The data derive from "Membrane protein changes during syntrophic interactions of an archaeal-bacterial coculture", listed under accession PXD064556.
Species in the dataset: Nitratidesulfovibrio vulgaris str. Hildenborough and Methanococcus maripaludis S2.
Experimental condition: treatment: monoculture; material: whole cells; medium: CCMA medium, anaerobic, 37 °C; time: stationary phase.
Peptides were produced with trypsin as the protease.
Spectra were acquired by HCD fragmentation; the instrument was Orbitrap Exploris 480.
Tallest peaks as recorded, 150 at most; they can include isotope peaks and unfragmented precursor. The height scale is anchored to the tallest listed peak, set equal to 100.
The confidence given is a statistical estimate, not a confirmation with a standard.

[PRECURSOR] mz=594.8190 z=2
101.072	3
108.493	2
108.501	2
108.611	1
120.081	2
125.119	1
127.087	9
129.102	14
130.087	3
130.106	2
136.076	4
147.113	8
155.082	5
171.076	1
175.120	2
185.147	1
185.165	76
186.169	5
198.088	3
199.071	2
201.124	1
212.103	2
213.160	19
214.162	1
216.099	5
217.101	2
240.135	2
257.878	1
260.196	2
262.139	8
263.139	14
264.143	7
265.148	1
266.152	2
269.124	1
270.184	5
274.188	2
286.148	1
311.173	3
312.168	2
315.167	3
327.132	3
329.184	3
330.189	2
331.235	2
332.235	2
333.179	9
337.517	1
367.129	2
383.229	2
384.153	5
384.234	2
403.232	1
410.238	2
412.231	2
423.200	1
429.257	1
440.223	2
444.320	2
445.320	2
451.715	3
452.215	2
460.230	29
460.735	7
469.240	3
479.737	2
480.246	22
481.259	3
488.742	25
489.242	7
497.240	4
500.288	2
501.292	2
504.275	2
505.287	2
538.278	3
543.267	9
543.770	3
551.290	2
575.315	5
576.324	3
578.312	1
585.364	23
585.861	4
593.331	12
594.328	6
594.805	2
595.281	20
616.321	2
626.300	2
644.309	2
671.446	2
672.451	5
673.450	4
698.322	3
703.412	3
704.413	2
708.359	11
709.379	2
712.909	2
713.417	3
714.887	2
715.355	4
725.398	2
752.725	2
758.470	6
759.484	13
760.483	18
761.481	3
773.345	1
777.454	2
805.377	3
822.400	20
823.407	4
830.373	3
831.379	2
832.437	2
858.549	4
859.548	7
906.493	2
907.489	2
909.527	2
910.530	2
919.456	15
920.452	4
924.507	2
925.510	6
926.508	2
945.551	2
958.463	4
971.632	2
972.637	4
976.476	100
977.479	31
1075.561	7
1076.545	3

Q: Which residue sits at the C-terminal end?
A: Residue: lysine (K).

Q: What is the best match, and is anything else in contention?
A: LVGPNDLFADK
Reliability: 99%

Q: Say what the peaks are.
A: 120.08 -> imm(F); 127.09 -> int. GP-CO; 129.10 -> y1-H2O; 130.09 -> y1-NH3; 130.11 -> y1-H2O isotope; 147.11 -> y1; 155.08 -> int. GP; 185.17 -> a2; 186.17 -> a2 isotope; 212.10 -> int. PN; 213.16 -> b2; 214.16 -> b2 isotope; 262.14 -> y2; 269.12 -> int. GPN; 270.18 -> b3; 315.17 -> y3-H2O; 327.13 -> int. PND; 333.18 -> y3; 384.15 -> int. GPND; 451.72 -> y8-NH3 2+; 452.22 -> y8-NH3 2+ isotope; 460.23 -> y8 2+; 460.74 -> y8 2+ isotope; 479.74 -> y9-H2O 2+; 480.25 -> y4; 488.74 -> y9 2+; 489.24 -> y9 2+ isotope; 538.28 -> y10 2+; 575.32 -> y5-H2O; 708.36 -> y6; 805.38 -> y7-NH3; 822.40 -> y7; 823.41 -> y7 isotope; 919.46 -> y8; 920.45 -> y8 isotope; 958.46 -> y9-H2O; 976.48 -> y9; 977.48 -> y9 isotope
Probably co-isolated: QSLVSGAVLAIK (2+, m/z 593.37): 216.10 -> b2; 260.20 -> y2; 329.18 -> b3; 331.24 -> y3; 444.32 -> y4; 671.45 -> y7